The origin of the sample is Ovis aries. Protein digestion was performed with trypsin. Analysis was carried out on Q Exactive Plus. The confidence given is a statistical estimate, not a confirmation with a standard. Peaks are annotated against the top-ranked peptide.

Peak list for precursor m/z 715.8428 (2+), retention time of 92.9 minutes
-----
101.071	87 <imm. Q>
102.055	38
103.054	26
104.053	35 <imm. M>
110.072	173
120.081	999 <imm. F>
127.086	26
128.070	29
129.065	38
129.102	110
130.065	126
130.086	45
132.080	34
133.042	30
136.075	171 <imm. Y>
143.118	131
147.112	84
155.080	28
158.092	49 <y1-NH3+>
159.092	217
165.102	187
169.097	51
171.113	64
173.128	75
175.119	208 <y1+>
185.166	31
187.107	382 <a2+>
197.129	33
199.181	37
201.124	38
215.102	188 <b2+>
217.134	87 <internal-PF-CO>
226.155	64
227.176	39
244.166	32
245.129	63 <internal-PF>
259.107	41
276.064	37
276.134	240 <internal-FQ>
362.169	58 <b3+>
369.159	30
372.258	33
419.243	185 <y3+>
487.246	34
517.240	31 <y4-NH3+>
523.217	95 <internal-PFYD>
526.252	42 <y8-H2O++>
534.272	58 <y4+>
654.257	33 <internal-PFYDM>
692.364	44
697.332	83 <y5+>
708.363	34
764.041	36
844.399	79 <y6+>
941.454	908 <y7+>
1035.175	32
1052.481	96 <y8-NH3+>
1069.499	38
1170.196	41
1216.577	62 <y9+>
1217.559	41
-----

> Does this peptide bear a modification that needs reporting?
No, none to report.

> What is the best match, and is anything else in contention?
1. DVFQPFYDMIR: 99%

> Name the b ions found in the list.
b2 and b3.

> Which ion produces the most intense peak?
m/z 120.081, ion imm. F, the immonium ion of phenylalanine.